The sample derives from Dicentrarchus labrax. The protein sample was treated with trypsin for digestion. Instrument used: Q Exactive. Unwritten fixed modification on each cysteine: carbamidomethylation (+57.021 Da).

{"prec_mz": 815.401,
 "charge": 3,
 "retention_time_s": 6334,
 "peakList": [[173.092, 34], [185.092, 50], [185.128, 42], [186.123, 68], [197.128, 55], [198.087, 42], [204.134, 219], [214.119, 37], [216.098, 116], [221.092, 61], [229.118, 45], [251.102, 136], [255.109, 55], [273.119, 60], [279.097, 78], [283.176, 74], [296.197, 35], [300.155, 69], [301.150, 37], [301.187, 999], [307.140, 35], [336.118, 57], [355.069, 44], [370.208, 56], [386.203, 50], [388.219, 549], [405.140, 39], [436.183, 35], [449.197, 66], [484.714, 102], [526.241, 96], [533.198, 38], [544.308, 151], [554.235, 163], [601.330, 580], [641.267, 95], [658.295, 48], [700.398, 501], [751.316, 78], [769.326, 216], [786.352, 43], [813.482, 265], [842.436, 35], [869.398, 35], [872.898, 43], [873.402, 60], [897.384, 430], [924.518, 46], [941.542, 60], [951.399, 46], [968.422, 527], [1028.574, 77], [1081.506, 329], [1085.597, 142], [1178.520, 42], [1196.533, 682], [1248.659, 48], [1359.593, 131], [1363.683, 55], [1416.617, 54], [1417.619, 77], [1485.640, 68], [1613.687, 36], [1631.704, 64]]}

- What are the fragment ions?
  185.09: internal SP
185.13: internal AL
186.12: y2-H2O
198.09: internal SQ-H2O
204.13: y2
214.12: internal VGG
216.10: internal SQ
221.09: internal YG
229.12: internal LD
251.10: internal DY-CO
255.11: internal GSQ-H2O
273.12: internal GSQ
279.10: internal DY
283.18: y3-H2O
300.16: internal ALD
301.15: internal GGVS
301.19: y3
336.12: internal DYG
370.21: y4-H2O
386.20: internal GSQL
388.22: y4
436.18: internal YGSQ
449.20: b8++
484.71: b9++
526.24: a5
544.31: y6
554.24: b5
601.33: y7
641.27: b6
700.40: y8
751.32: b7-H2O
769.33: b7
813.48: y9
872.90: b16++
873.40: b16++ isotope
897.38: b8
924.52: y10-NH3
941.54: y10
951.40: b9-NH3
968.42: b9
1028.57: y11
1081.51: b10
1085.60: y12
1178.52: b11-H2O
1196.53: b11
1248.66: y13
1359.59: b12
1363.68: y14
1416.62: b13
1417.62: b13 isotope
1485.64: b14-H2O
1613.69: b15-H2O
1631.70: b15

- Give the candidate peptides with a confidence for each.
  1) [Gln->pyro-Glu]-QGTFHSQQALDYGSQLVGGVSPGK (0.99)

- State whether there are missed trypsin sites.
  Missed cleavages: none.

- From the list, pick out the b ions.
  b5, b6, b7, b8, b9, b10, b11, b12, b13, b15 and b16.